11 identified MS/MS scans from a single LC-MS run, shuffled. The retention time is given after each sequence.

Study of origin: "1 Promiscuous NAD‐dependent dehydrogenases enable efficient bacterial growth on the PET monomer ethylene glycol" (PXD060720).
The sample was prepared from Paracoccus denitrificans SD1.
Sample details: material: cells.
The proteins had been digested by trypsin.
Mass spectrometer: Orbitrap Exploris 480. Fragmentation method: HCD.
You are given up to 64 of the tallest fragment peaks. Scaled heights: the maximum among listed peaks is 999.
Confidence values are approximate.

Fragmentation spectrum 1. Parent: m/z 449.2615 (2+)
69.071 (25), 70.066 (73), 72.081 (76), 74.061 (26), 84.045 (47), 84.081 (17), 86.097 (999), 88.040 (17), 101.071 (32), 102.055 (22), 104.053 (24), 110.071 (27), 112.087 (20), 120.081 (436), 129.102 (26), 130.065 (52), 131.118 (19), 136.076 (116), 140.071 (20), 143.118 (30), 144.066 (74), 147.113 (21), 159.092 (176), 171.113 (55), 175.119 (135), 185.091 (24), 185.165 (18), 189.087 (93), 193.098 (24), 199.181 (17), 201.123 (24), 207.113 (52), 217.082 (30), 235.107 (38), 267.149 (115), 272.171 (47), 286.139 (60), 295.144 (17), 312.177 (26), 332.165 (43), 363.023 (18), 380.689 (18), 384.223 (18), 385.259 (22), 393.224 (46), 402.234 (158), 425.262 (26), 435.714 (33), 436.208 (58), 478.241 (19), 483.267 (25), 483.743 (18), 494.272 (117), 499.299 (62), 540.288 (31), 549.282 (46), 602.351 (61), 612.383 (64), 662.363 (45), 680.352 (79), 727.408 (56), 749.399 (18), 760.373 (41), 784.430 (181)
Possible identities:
1. IGDLNLPR: near certain, 99%
Peak identities: 86.097: imm. L/I, 784.430: y7, 175.119: y1, 70.066: imm. P, 612.383: y5, 499.299: y4, 286.139: b3, 727.408: y6, 171.113: b2, 272.171: y2, 143.118: a2, 385.259: y3, 112.087: imm. R-NH3, 88.040: imm. D
Recorded at 44.8 min

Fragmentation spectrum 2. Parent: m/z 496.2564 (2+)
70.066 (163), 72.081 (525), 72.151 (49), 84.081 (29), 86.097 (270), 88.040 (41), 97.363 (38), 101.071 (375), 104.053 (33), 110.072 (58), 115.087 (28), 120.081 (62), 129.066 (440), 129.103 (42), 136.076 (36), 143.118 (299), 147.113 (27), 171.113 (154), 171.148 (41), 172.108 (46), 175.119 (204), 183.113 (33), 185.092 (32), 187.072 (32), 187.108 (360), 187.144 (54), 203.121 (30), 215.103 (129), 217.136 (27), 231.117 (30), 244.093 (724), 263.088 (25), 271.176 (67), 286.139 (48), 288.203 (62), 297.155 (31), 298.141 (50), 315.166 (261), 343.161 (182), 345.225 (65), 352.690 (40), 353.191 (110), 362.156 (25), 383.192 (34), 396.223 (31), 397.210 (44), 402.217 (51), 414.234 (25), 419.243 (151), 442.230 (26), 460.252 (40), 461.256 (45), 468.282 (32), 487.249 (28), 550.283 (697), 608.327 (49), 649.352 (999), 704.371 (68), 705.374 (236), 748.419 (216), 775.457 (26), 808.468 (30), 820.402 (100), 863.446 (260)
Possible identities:
1. GADVVMMLR: near certain, 99%
Peak identities: 649.352: y5, 244.093: b3, 550.283: y4, 72.081: imm. V, 129.066: b2, 101.071: a2, 187.108: int. DV-CO, 86.097: imm. L/I, 315.166: a4, 863.446: y7, 748.419: y6, 175.119: y1, 343.161: b4, 419.243: y3, 215.103: int. DV, 271.176: y2-NH3, 288.203: y2, 402.217: y3-NH3, 286.139: int. ADV, 88.040: imm. D, 104.053: imm. M, 187.072: int. AD, 231.117: int. VM, 203.121: int. VM-CO, 487.249: p-H2O^2, 442.230: b5, 263.088: int. MM, 414.234: a5, 362.156: int. VMM
Recorded at 58.1 min

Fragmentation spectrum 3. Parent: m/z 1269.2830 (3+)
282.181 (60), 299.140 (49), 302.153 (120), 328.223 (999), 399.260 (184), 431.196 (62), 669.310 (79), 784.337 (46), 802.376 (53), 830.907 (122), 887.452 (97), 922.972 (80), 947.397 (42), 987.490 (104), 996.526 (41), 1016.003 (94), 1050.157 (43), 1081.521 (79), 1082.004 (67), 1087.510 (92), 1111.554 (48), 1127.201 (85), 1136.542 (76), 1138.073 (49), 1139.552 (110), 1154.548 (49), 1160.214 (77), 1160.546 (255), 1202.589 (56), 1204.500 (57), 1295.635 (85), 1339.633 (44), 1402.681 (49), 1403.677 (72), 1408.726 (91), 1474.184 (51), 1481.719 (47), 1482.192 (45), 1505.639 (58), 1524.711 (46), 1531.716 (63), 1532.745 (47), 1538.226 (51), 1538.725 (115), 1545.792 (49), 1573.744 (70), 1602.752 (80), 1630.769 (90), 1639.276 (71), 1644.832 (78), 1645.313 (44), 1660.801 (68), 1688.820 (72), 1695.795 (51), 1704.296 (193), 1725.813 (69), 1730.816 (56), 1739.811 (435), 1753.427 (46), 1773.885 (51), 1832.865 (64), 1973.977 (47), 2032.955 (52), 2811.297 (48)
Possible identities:
1. MAVESGNLSLHGVLHDIAEGMLEQYDHQAGGFAPIV: near certain, 99%
Peak identities: 328.223: y3, 1739.811: b33^2, 1704.296: b32^2, 399.260: y4, 830.907: b16^2, 302.153: b3, 1538.725: b28^2 isotope, 1139.552: b11, 987.490: b19^2, 887.452: b17^2, 1016.003: b20^2, 1408.726: b14, 1630.769: b31^2, 1295.635: b13, 922.972: b18^2, 1081.521: b21^2, 1403.677: y13 isotope, 1573.744: b29^2, 1660.801: b16, 1832.865: y17, 1531.716: y14, 431.196: b4, 282.181: int. API, 1202.589: b23^2, 1730.816: b33-H2O^2, 802.376: b8, 2032.955: y19, 1538.226: b28^2, 1695.795: b32-NH3^2, 1773.885: b17, 1474.184: b27^2, 1545.792: b15, 1138.073: b22^2, 1402.681: y13, 1111.554: y11, 1973.977: b19, 1339.633: b25-NH3^2, 996.526: y10
Recorded at 117.5 min

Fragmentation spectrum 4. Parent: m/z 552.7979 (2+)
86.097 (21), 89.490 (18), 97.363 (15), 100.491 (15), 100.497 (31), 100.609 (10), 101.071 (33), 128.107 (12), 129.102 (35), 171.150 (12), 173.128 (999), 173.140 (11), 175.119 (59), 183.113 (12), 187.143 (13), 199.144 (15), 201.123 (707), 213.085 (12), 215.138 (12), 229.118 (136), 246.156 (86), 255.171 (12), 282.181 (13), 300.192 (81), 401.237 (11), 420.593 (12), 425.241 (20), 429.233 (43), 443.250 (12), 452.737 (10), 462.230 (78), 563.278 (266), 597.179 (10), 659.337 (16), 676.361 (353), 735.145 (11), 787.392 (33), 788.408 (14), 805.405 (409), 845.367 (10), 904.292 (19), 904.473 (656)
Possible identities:
1. TVVELTSEAR: near certain, 99%
Peak identities: 173.128: a2, 201.123: b2, 904.473: y8, 805.405: y7, 676.361: y6, 563.278: y5, 229.118: int. VE, 246.156: y2, 300.192: b3, 462.230: y4, 175.119: y1, 429.233: b4, 787.392: y7-H2O, 86.097: imm. L/I, 659.337: y6-NH3, 199.144: int. VV, 282.181: b3-H2O, 187.143: int. LT-CO, 215.138: int. LT, 443.250: int. VELT, 171.150: int. VV-CO, 183.113: b2-H2O, 401.237: a4, 452.737: y8^2
Recorded at 31.1 min

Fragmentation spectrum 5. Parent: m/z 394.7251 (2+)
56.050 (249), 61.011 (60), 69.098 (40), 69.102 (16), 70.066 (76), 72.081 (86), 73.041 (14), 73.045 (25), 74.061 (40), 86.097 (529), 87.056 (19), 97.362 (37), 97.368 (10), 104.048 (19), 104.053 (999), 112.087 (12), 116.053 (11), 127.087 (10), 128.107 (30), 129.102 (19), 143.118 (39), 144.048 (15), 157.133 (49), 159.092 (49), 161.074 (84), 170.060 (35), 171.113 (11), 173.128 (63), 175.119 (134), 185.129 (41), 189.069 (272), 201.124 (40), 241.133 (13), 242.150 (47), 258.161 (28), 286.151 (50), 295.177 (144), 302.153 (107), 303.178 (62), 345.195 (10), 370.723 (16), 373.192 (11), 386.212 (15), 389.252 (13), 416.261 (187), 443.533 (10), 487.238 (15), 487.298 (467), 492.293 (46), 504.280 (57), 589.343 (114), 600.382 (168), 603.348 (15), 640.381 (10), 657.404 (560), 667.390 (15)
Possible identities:
1. MGLALQR: near certain, 99%
Peak identities: 104.053: imm. M, 657.404: y6, 86.097: imm. L/I, 487.298: y4, 189.069: b2, 416.261: y3, 600.382: y5, 175.119: y1, 302.153: b3, 161.074: a2, 303.178: y2, 286.151: y2-NH3, 157.133: int. LA-CO, 242.150: int. LQ, 185.129: int. LA, 143.118: int. GL-CO, 386.212: p-NH3^2, 112.087: imm. R-NH3, 373.192: b4, 171.113: int. GL, 640.381: y6-NH3, 345.195: a4
Recorded at 34.8 min

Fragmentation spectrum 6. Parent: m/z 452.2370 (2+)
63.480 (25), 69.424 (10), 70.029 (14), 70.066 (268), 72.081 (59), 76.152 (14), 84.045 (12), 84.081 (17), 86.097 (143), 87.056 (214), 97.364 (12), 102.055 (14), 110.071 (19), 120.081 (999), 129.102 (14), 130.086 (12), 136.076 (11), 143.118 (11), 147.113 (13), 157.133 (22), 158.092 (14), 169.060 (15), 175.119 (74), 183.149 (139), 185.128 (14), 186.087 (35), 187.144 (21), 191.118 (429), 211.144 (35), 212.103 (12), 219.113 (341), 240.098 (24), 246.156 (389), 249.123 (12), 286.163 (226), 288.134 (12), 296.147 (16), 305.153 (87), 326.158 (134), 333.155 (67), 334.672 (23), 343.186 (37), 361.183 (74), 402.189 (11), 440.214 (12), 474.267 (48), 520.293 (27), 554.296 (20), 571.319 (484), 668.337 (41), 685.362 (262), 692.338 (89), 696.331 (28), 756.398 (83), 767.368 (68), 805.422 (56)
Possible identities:
1. FANPLDAR: near certain, 99%
Peak identities: 120.081: imm. F, 571.319: y5, 191.118: a2, 246.156: y2, 219.113: b2, 70.066: imm. P, 685.362: y6, 286.163: y5^2, 87.056: imm. N, 86.097: imm. L/I, 183.149: int. PL-CO, 756.398: y7, 361.183: y3, 175.119: y1, 333.155: b3, 474.267: y4, 668.337: y6-NH3, 343.186: y6^2, 211.144: int. PL, 186.087: int. AN, 334.672: y6-NH3^2, 554.296: y5-NH3, 158.092: y1-NH3, 440.214: int. NPLD, 212.103: int. NP
Recorded at 41.6 min

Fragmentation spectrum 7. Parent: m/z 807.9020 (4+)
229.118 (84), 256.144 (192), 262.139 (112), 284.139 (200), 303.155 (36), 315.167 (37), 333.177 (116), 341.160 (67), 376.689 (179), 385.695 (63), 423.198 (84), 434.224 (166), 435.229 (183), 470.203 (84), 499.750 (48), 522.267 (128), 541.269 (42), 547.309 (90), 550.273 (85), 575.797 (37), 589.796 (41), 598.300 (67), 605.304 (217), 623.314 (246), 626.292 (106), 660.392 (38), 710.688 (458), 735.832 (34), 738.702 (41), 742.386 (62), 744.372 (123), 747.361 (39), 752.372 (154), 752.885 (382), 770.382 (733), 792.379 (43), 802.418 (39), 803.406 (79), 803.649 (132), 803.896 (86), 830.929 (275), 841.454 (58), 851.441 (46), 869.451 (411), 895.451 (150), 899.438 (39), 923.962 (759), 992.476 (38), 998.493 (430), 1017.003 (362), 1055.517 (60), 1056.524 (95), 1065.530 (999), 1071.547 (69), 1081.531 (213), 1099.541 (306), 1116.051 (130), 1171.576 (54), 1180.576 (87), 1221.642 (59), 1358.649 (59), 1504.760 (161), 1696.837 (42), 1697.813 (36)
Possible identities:
1. HGLDVTFVETPWGEGVPADRFEEILTADK: near certain, 98%
Peak identities: 923.962: y17^2, 770.382: b7, 710.688: y19^3, 998.493: b9, 869.451: b8, 752.885: y13^2, 1017.003: y18^2, 1099.541: b10, 830.929: y15^2, 623.314: b6, 605.304: b6-H2O, 1081.531: b10-H2O, 284.139: int. PW, 256.144: int. PW-CO, 435.229: b8^2, 376.689: b7-H2O^2, 434.224: y4, 1504.760: y13, 752.372: b7-H2O, 895.451: y16^2, 803.649: p-NH3^4, 1116.051: y20^2, 522.267: b5, 744.372: y20^3, 333.177: y3, 262.139: y2, 626.292: int. PWGEGV, 1056.524: y19-H2O^2, 547.309: y5, 1180.576: y21^2, 803.896: p-NH3^4 isotope, 550.273: b10^2, 470.203: int. PWGE, 423.198: b4, 229.118: int. LD, 803.406: p-H2O^4, 1071.547: a10, 341.160: int. PWG, 385.695: b7^2, 742.386: a7, 1221.642: y10, 841.454: a8, 1171.576: y21-H2O^2, 499.750: b9^2, 851.441: b8-H2O, 541.269: b10-H2O^2, 589.796: b11-H2O^2, 802.418: y14^2, 660.392: y6, 315.167: y3-H2O, 303.155: b6-H2O^2
Recorded at 101.1 min

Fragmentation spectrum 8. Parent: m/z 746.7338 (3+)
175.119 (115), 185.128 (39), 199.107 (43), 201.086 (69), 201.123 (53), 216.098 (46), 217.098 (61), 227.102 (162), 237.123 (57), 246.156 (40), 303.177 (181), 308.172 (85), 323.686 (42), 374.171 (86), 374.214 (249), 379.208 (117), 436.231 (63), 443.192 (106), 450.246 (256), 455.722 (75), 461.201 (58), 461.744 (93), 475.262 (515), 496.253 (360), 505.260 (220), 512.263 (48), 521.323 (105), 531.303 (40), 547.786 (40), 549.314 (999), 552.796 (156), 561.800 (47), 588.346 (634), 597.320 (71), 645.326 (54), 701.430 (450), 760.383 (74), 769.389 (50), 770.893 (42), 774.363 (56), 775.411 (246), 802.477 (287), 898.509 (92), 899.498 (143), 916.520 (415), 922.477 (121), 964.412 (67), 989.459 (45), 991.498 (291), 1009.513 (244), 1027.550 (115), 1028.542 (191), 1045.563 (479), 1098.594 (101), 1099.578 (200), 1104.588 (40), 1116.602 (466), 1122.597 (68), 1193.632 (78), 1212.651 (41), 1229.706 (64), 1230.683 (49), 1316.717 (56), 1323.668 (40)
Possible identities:
1. LGHAAVPEFSLAENTLLTAGAR: near certain, 99%
Peak identities: 549.314: b6, 588.346: y6, 475.262: y5, 1045.563: y10, 1116.602: y11, 701.430: y7, 916.520: y9, 496.253: b10-H2O^2, 991.498: b10-H2O, 802.477: y8, 450.246: b5, 374.214: y4, 775.411: b8, 1009.513: b10, 505.260: b10^2, 1099.578: y11-NH3, 1028.542: y10-NH3, 303.177: y3, 227.102: int. PE, 552.796: b11-H2O^2, 899.498: y9-NH3, 922.477: b9, 379.208: b4, 175.119: y1, 1027.550: y10-H2O, 1098.594: y11-H2O, 461.744: b9^2, 898.509: y9-H2O, 374.171: int. PEF, 308.172: b3, 1193.632: b12, 760.383: b15-H2O^2, 597.320: b12^2, 201.086: int. AE, 1122.597: b11, 461.201: int. PEFS, 1316.717: y13, 645.326: int. PEFSLA, 201.123: int. SL, 769.389: b15^2, 561.800: b11^2, 216.098: int. NT, 199.107: int. PE-CO, 323.686: b7^2, 1212.651: y12-NH3, 1104.588: b11-H2O, 531.303: b6-H2O, 246.156: y2, 185.128: int. LA
Recorded at 85.4 min

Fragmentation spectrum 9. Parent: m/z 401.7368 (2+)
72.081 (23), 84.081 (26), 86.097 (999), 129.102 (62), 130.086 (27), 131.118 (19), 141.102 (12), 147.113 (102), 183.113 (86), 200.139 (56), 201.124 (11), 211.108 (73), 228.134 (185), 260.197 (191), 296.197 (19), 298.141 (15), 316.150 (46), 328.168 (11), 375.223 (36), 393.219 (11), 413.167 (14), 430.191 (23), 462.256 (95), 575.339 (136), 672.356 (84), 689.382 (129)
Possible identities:
1. LNLSDLK: near certain, 99%
Peak identities: 86.097: imm. L/I, 260.197: y2, 228.134: b2, 575.339: y5, 689.382: y6, 147.113: y1, 462.256: y4, 183.113: int. LS-H2O, 672.356: y6-NH3, 211.108: b2-NH3, 129.102: y1-H2O, 200.139: a2, 316.150: int. LSD, 375.223: y3, 130.086: y1-NH3, 84.081: imm. K-NH3, 430.191: int. NLSD, 298.141: int. LSD-H2O, 201.124: int. LS
Recorded at 43.9 min

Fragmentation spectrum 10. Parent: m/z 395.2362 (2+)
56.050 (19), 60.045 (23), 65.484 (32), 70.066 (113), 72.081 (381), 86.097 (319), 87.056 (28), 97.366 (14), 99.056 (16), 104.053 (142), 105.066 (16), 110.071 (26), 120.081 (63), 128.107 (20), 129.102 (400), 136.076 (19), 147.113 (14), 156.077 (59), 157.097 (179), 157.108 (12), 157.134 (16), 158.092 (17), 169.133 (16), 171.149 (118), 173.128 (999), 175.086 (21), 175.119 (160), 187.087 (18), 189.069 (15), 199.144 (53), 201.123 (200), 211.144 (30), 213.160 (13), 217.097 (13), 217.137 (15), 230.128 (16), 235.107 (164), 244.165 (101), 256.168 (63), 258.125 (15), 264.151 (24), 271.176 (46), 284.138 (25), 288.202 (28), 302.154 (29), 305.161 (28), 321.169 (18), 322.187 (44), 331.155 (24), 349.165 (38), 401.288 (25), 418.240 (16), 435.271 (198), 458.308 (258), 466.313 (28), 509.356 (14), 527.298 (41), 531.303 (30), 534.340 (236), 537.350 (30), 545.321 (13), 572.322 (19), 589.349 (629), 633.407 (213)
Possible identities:
1. SIMGILR: near certain, 98%
Peak identities: 173.128: a2, 589.349: y5, 86.097: imm. L/I, 458.308: y4, 201.123: b2, 175.119: y1, 104.053: imm. M, 271.176: y2-NH3, 302.154: int. IMG, 288.202: y2, 401.288: y3, 60.045: a1, 572.322: y5-NH3, 158.092: y1-NH3, 189.069: int. MG, 157.108: y1-H2O
Likely also present: GVVVLFR, 2+, precursor 395.25. Ions: 157.097: b2, 256.168: b3, 322.187: y2, 435.271: y3, 534.340: y4, 633.407: y5
Recorded at 58.6 min

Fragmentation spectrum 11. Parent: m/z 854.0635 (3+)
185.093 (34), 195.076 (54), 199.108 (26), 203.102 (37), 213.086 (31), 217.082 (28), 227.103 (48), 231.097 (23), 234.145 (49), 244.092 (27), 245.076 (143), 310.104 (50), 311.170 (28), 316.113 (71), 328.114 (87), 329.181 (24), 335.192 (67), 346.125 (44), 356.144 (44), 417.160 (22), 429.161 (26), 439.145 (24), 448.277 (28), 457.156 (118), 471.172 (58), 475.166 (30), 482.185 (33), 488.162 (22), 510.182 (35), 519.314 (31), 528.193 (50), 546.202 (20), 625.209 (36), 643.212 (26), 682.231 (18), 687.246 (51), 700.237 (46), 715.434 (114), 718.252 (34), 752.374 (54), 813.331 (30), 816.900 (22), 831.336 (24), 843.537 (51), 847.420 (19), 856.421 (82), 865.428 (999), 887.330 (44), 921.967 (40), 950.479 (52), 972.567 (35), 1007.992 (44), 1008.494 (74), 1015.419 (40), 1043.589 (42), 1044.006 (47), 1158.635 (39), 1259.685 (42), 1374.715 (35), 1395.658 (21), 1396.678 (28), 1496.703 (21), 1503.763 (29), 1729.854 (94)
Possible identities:
1. ETDEADGIPEEDTDAEKPVALTSK: near certain, 99%
Peak identities: 865.428: y16^2, 245.076: int. DE, 457.156: b4-H2O, 715.434: y7, 1729.854: y16, 328.114: b3-H2O, 856.421: y16-H2O^2, 1008.494: y19^2 isotope, 316.113: int. DEA, 335.192: y3, 471.172: int. PEED, 752.374: y14^2, 950.479: y18^2, 687.246: int. PEEDTD, 528.193: b5-H2O, 234.145: y2, 227.103: int. PE, 700.237: b7-H2O, 346.125: b3, 356.144: int. PEE, 1007.992: y19^2, 1259.685: y12, 921.967: y17^2, 1158.635: y11, 203.102: a2, 1374.715: y13, 972.567: y9, 718.252: b7, 213.086: b2-H2O, 519.314: y5, 813.331: b8-H2O, 475.166: b4, 1503.763: y14, 448.277: y4, 311.170: int. AEK-H2O, 217.082: int. TD, 244.092: int. ADG, 199.108: int. PE-CO, 831.336: b8, 329.181: int. AEK, 231.097: b2, 816.900: y15^2, 417.160: int. TDEA, 546.202: b5
Recorded at 40.8 min